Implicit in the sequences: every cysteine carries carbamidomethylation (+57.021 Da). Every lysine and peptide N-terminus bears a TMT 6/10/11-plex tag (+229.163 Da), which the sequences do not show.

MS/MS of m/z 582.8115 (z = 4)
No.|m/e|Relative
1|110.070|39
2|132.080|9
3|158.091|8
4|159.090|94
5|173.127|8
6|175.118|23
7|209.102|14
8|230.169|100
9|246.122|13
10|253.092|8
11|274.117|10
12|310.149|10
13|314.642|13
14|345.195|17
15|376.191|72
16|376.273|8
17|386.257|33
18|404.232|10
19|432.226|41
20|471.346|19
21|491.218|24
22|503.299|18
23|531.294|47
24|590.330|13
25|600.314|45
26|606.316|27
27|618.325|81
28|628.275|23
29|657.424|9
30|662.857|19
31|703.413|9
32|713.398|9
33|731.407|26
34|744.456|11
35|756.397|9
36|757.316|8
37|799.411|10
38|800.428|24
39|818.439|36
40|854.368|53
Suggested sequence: DSVSLSWLKPEHDGGSR
How sure: confident
Lower-ranked matches: none
Molecular formula: C96[13C]8H164N26[15N]2O32; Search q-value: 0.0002; Observed mass: 2327.217 Da
Fragment annotation:
y1: 175.118
y4: 376.191
y5: 491.218
y6: 628.275
y6^2: 314.642
y7: 757.316
y8: 854.368
y9^2: 606.316
y10^2: 662.857
y12^2: 799.411
b1: 345.195
b2: 432.226
b3: 531.294
b4: 618.325
b5: 731.407
b6: 818.439
y1-NH3: 158.091
b4-H2O: 600.314
b5-H2O: 713.398
b6-H2O: 800.428
a2: 404.232
a3: 503.299
a4: 590.330
a5: 703.413
int. SW-CO: 246.122
int. HD: 253.092
int. SW: 274.117
int. LK: 471.346
int. WLK: 657.424
int. SWLK: 744.456
immonium H: 110.070
immonium W: 159.090
whole tag: 230.169

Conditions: enzyme=trypsin. The peptide ions were fragmented by HCD.